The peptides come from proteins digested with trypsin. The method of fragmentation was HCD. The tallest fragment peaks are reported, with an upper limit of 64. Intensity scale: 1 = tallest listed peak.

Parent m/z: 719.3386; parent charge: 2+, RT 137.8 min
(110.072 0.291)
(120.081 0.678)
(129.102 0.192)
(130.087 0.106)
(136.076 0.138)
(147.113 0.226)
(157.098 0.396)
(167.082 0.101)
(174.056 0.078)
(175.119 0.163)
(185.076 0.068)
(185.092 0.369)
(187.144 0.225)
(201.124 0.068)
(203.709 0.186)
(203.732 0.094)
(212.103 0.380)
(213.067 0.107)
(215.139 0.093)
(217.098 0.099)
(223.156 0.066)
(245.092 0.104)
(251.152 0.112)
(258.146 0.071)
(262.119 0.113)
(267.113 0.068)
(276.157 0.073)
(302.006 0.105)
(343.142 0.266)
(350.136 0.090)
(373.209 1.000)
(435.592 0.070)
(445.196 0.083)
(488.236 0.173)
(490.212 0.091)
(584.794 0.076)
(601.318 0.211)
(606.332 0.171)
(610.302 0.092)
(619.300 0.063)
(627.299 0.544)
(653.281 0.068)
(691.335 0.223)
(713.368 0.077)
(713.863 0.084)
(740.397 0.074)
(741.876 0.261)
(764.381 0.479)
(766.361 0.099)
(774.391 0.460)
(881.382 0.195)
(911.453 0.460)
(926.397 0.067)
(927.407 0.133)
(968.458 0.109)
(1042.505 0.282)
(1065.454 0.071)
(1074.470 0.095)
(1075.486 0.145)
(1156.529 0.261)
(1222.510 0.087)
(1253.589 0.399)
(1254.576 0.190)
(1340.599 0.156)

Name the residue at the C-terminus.
Lysine [K].

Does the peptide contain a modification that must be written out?
None.

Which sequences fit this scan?
1) PSPNMFYIDPEK	0.99

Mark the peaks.
120.081,imm. F
129.102,y1-H2O
130.087,y1-NH3
136.076,imm. Y
147.113,y1
157.098,a2
167.082,b2-H2O
185.092,b2
212.103,internal PN
258.146,y2-H2O
276.157,y2
343.142,internal PNM
373.209,y3
488.236,y4
490.212,internal PNMF
601.318,y5
627.299,y10++
764.381,y6
766.361,internal PNMFYI
911.453,y7
1042.505,y8
1156.529,y9
1253.589,y10

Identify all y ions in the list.
y1, y2, y3, y4, y5, y6, y7, y8, y9 and y10.

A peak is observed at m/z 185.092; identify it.
Assignment for m/z 185.092: b2, i.e. the first 2 residues (PS), charge 1+.